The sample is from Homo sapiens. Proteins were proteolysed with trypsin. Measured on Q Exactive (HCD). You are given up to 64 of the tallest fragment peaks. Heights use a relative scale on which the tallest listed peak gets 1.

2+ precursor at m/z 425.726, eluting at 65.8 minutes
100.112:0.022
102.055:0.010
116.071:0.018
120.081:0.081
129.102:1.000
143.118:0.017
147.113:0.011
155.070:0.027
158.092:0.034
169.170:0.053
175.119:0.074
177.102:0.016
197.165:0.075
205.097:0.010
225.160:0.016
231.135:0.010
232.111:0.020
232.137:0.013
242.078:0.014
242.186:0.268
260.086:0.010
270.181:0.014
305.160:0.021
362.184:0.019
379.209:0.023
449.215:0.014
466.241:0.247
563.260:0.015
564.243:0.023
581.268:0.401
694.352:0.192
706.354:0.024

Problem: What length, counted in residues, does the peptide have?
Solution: 7 residues in total.

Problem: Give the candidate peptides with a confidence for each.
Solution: [+57.0215]-VLDSGFR (85%)

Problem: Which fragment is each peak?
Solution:
120.081,imm F
129.102,a1+
158.092,y1-NH3+
175.119,y1+
177.102,int. GF-CO
205.097,int. GF
242.078,int. DSG-H2O
242.186,a2+
260.086,int. DSG
270.181,b2+
305.160,y2-NH3+
362.184,y3-NH3+
379.209,y3+
449.215,y4-NH3+
466.241,y4+
563.260,y5-H2O+
564.243,y5-NH3+
581.268,y5+
694.352,y6+

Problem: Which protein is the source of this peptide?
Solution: Polymeric immunoglobulin receptor (PIGR, P01833), residues 586 to 592.

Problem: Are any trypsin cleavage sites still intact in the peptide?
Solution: Count: 0.

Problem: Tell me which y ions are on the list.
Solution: y1, y3, y4, y5 and y6.

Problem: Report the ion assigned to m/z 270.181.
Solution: m/z 270.181: b2+, the first 2 residues (VL), charge 1+.